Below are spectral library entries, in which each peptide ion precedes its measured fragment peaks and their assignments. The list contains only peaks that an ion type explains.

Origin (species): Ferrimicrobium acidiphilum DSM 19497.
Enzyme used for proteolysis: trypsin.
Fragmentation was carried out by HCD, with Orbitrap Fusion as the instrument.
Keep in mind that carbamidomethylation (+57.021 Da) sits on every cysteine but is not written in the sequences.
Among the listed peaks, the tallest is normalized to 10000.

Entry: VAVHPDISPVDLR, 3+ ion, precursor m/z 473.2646
peak 143.117 / 945 (a2)
peak 169.133 / 694 (int(PV-CO))
peak 171.112 / 862 (b2)
peak 175.118 / 695 (y1)
peak 197.128 / 253 (int(PV))
peak 209.140 / 256 (int(VH-CO))
peak 213.087 / 375 (int(PD))
peak 235.118 / 212 (int(HP))
peak 237.134 / 1290 (int(VH))
peak 271.177 / 236 (y2-NH3)
peak 288.203 / 7158 (y2)
peak 300.179 / 5054 (y5++)
peak 308.171 / 1741 (int(AVH))
peak 310.163 / 988 (b6++)
peak 312.155 / 690 (int(PVD))
peak 326.172 / 208 (int(PDI))
peak 343.696 / 643 (y6++)
peak 366.705 / 227 (b7++)
peak 379.245 / 848 (a4)
peak 401.217 / 313 (b8-H2O++)
peak 403.230 / 2712 (y3)
peak 407.240 / 2300 (b4)
peak 410.221 / 419 (b8++)
peak 413.202 / 449 (int(PDIS))
peak 449.214 / 383 (int(VHPD))
peak 458.748 / 304 (b9++)
peak 502.298 / 2642 (y4)
peak 506.277 / 448 (y9++)
peak 565.801 / 475 (b11++)
peak 574.806 / 681 (y10++)
peak 575.307 / 686 (y10++ M+1)
peak 582.328 / 266 (y5-NH3)
peak 599.351 / 10000 (y5)
peak 619.319 / 2812 (b6)
peak 659.859 / 2059 (y12++)
peak 686.383 / 1772 (y6)
peak 704.409 / 1257 (a7)
peak 714.390 / 196 (b7-H2O)
peak 732.404 / 4373 (b7)
peak 791.439 / 327 (a8)
peak 799.466 / 844 (y7)
peak 801.427 / 2091 (b8-H2O)
peak 819.436 / 2529 (b8)
peak 914.491 / 438 (y8)
peak 1011.545 / 5010 (y9)
Conf.: secure